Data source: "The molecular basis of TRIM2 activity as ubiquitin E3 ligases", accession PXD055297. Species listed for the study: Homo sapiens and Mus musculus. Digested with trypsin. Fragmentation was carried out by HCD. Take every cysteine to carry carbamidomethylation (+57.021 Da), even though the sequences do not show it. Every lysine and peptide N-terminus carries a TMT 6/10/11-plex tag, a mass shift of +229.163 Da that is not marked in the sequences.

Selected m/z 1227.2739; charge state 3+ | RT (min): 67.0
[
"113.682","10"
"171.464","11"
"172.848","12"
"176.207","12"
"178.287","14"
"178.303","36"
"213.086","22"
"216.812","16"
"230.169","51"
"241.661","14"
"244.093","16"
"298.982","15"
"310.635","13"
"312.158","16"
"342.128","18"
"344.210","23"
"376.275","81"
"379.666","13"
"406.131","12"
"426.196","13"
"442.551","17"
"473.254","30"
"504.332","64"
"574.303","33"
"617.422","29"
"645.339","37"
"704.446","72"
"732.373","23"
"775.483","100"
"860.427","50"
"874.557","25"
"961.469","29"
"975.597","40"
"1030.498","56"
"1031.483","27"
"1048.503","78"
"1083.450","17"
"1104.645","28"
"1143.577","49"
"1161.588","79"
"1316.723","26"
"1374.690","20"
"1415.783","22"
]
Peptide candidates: {"NETASQTSLPDVNNEGDQAVM(+15.99)EETVASLQK": "secure, 99%"}
Molecular formula: C146[13C]8H253N39[15N]2O60S; Bond coverage: 17 of 29; Protein's organism: Mus musculus; Neutral mass: 3678.800 Da; Order not shown by the fragments: P10-E22
Explained peaks:
* 213.086 = internal PD
* 230.169 = cleaved tag
* 244.093 = internal NE
* 344.210 = b1
* 376.275 = y1
* 426.196 = internal PDVN
* 473.254 = b2
* 504.332 = y2
* 574.303 = b3
* 617.422 = y3
* 645.339 = b4
* 704.446 = y4
* 732.373 = b5
* 775.483 = y5
* 860.427 = b6
* 874.557 = y6
* 961.469 = b7
* 975.597 = y7
* 1030.498 = b8-18
* 1031.483 = b8-17
* 1048.503 = b8
* 1104.645 = y8
* 1143.577 = b9-18
* 1161.588 = b9
* 1316.723 = y10-64
* 1415.783 = y11-64